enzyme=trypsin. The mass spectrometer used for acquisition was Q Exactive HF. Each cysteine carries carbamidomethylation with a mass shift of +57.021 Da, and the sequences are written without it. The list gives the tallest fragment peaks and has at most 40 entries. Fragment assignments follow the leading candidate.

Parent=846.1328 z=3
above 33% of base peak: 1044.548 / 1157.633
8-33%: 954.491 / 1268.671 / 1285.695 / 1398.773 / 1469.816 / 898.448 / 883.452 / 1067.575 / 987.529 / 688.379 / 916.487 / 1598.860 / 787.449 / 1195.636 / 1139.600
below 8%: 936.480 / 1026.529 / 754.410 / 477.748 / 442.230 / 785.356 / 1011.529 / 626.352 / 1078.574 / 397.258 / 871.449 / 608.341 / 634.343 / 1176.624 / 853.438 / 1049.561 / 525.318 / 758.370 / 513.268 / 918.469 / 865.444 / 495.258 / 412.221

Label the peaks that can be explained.
y_3 +HLK	397.258
y_4 +Q	525.318
y_5 +Y	688.379
y_6 +V	787.449
y_7 +E	916.487
y_8 +A	987.529
y_9 +G	1044.548
y_10 +I	1157.633
y_11 +Q	1285.695
y_12 +I	1398.773
y_13 +A	1469.816
y_14 +E	1598.860
y_20(2+)	1078.574
y_22(2+) +PV	1176.624
b_11	1067.575
b_23(2+)	1195.636
y_11-NH3	1268.671
y_11-H2O(2+)	634.343
b_11-H2O	1049.561
int PVGAS	412.221
int IQEA	442.230
int PVGAST	513.268

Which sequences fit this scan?
IAPVGASTIQEAIQIGAEVYQHLK - secure